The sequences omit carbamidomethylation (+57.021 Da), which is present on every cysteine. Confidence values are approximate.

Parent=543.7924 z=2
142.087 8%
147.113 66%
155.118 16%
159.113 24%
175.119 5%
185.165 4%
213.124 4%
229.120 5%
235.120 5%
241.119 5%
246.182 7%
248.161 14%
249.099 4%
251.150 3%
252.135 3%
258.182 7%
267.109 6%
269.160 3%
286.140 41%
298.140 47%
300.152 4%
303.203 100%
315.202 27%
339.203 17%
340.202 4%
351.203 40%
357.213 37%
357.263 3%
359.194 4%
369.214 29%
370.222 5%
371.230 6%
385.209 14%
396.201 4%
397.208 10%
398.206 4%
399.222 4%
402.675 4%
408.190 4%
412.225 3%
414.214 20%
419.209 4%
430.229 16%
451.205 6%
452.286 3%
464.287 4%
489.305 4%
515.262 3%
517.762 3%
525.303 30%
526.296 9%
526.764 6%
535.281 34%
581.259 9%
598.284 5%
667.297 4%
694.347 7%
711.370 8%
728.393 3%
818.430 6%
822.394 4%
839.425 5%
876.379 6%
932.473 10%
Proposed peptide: [Delta:H(2)C(2)]-KNAEELQTK
Match probability: 90%
Calculated monoisotopic mass: 1085.5717 Da
Precursor mass error: -1.3 ppm
Share of listed intensity explained: 26%
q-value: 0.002
Protein: Apolipoprotein A-IV (Apoa4, P06728)
Taxon: Mus musculus
Measured neutral mass: 1085.570 Da
Peaks accounted for: y1 at 147.113, parent-NH3++ at 535.281, b1 at 155.118, y2 at 248.161, y8 at 932.473, b5-NH3 at 581.259, b6 at 711.370, b6-NH3 at 694.347, y7 at 818.430, b5 at 598.284, b4++ at 235.120, b7 at 839.425, b3 at 340.202, b7-NH3 at 822.394, y3-NH3 at 359.194, y4 at 489.305, b2-NH3 at 252.135, b2-H2O at 251.150, b2 at 269.160

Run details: The biological material was derived from Mus musculus. Recorded for this sample: genotype: wild type; material: platelet releasate; treatment: thrombin 0.5 U/ml; time: 5 min; sex: male. Protein cleavage by trypsin. These are HCD spectra acquired on Q Exactive HF.